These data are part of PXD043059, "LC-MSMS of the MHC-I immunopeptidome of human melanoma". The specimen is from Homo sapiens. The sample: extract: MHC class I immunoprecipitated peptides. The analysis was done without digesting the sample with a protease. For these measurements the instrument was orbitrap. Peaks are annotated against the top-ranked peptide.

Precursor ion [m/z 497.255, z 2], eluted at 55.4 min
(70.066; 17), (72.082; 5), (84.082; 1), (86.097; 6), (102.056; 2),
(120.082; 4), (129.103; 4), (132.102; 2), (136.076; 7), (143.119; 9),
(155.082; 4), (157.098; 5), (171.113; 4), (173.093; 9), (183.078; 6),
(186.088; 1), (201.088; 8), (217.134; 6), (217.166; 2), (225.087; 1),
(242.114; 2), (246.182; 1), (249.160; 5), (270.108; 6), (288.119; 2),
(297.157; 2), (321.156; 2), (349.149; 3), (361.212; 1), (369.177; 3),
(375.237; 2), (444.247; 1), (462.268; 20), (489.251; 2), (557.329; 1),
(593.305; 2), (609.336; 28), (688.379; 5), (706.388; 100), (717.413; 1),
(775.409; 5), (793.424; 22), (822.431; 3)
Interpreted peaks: 132.102: y1 +L, 375.237: y3 +RS, 462.268: y4 +S, 609.336: y5 +F, 706.388: y6 +P, 793.424: y7 +S, 201.088: b2 +EA, 288.119: b3 +S, 688.379: y6-H2O, 775.409: y7-H2O, 183.078: b2-H2O, 270.108: b3-H2O, 102.056: a1, 173.093: a2, 70.066: imm P, 86.097: imm L/I, 120.082: imm F
Shortlist:
1. EASPFSRSL (confident, 99%)
Protein match: Inositol-pentakisphosphate 2-kinase (IPPK, Q9H8X2) | Measured neutral mass: 992.495 Da | Order not fixed by the main ion series: E1-A2, R7-S8